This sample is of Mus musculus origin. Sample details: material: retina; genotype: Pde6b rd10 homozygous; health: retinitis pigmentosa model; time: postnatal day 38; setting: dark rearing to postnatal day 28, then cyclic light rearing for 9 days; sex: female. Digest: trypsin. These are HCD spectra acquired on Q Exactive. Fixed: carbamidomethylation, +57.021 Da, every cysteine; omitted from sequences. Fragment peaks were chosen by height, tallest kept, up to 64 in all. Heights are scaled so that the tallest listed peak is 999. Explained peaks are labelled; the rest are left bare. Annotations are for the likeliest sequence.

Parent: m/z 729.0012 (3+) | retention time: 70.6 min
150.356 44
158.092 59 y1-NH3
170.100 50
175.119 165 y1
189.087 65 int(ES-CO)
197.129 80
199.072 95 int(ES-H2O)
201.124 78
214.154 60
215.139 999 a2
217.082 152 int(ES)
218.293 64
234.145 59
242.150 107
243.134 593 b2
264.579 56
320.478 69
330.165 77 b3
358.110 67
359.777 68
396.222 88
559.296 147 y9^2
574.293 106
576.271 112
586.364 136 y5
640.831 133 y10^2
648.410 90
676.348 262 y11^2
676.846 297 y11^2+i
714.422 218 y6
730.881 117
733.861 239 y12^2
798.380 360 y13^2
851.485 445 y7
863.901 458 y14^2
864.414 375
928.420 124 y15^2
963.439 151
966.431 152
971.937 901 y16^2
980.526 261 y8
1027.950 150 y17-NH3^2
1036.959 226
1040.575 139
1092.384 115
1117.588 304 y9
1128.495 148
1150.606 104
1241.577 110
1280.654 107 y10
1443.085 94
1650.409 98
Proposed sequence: LESEMEDAYHEHQANLLR [99%]
Formula: C92H141N27O33S; Theoretical neutral mass: 2183.9906 Da; Precursor mass error: -4.0 ppm; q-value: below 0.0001; Protein: Splicing factor, proline- and glutamine-rich (Sfpq, Q8VIJ6); Protein positions: 511-528; Protein's organism: Mus musculus; Precursor neutral mass: 2183.982 Da